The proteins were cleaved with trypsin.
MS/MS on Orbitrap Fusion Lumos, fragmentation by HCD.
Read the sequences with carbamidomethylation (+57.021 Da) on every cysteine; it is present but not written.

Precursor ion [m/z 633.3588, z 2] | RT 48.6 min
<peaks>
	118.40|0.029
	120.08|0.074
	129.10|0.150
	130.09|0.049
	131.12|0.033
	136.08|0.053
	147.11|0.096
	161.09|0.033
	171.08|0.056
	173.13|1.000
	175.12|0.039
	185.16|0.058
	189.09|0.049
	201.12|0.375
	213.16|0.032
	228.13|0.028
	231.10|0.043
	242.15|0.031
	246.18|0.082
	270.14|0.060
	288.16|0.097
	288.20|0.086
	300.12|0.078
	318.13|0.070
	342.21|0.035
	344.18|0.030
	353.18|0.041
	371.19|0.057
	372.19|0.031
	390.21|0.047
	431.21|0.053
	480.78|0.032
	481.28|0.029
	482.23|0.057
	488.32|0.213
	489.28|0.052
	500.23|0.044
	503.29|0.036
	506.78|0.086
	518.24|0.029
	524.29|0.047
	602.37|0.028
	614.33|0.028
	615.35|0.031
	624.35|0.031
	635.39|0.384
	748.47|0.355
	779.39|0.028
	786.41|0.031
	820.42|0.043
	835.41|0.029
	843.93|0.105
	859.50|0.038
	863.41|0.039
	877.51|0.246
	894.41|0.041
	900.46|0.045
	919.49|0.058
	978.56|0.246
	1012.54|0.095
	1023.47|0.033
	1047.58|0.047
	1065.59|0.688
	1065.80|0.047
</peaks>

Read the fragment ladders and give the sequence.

Precursor m/z 633.3588, charge 2+, neutral mass 1264.703 Da.

Start at 19.018 (water plus a proton) and follow the y series from the C-terminus:
y1 147.11: +128.09 = K
y2 246.18: +99.07 = V
y? 488.32: +242.14 = perhaps E + L/I, or K + N (order unknown)
y? 635.39: +147.07 = F
y? 748.47: +113.08 = L/I
y? 877.51: +129.04 = E
y? 978.56: +101.05 = T
y? 1065.59: +87.03 = S
Last y ion to whole peptide (MH+): 200.12 = perhaps L/I + S, or T + V (order unknown)

b fragments, read from the N-terminus, starting with one proton (1.007):
b2 201.12: +200.11 = perhaps L/I + S, or T + V (order unknown)
b3 288.16: +87.04 = S
b5 518.24: +230.08 = perhaps E + T (order unknown)

That gives [200.11 Da]STELF[242.14 Da]VK; these steps do not settle the rest. Mass does not tell L from I, so L stands for either.

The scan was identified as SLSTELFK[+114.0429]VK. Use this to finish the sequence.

- SL: calculated 200.116, observed 200.11
- K[+114.0429]: calculated 242.138, observed 242.14
The whole peptide comes to 1264.703 Da, against 1264.703 measured.

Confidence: near certain, 99%
What each peak is: 120.08 = Imm-F | 129.10 = y1-H2O | 130.09 = y1-NH3 | 147.11 = y1 | 161.09 = internal-ST-CO | 171.08 = internal-ST-H2O | 173.13 = a2 | 189.09 = internal-ST | 201.12 = b2 | 231.10 = internal-TE | 246.18 = y2 | 270.14 = b3-H2O | 288.16 = b3 | 300.12 = internal-STE-H2O | 318.13 = internal-STE | 342.21 = internal-K[+114.0429]V | 344.18 = internal-TEL | 371.19 = b4-H2O | 390.21 = internal-FK[+114.0429] | 431.21 = internal-LSTE | 480.78 = y7-H2O^2 | 488.32 = y3 | 489.28 = internal-FK[+114.0429]V | 500.23 = b5-H2O | 503.29 = internal-LFK[+114.0429] | 518.24 = b5 | 524.29 = y8-H2O^2 | 602.37 = internal-LFK[+114.0429]V | 624.35 = precursor-H2O^2 | 635.39 = y4 | 748.47 = y5 | 859.50 = y6-H2O | 877.51 = y6 | 978.56 = y7 | 1047.58 = y8-H2O | 1065.59 = y8